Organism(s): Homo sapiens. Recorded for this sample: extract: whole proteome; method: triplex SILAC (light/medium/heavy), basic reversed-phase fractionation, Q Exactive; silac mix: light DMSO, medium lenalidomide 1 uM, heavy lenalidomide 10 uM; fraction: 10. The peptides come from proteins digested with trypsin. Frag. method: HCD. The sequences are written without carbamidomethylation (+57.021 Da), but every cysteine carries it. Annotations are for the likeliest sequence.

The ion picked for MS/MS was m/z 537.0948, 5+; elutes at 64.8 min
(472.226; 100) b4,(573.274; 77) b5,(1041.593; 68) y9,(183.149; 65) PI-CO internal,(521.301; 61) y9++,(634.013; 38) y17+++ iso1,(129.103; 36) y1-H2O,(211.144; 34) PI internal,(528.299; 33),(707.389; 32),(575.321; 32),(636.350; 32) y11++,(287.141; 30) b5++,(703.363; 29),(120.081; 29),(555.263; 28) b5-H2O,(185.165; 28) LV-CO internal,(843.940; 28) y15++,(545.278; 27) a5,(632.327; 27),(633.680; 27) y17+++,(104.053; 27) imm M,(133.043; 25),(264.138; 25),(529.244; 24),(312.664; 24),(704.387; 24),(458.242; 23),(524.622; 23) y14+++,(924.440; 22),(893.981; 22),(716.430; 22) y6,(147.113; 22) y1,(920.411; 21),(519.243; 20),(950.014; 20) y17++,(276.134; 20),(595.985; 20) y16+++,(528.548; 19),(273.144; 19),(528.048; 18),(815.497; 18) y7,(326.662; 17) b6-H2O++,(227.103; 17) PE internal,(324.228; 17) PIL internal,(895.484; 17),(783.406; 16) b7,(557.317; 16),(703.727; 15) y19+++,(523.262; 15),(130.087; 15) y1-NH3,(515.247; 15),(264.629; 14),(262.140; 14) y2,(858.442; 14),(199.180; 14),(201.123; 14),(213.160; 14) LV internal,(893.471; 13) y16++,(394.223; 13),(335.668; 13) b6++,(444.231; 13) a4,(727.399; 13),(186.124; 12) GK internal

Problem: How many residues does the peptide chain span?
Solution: The peptide has 24 residues.

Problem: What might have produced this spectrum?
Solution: NRSNTPILVDGKDVMPEVNKVLDK
Est. probability: 0.99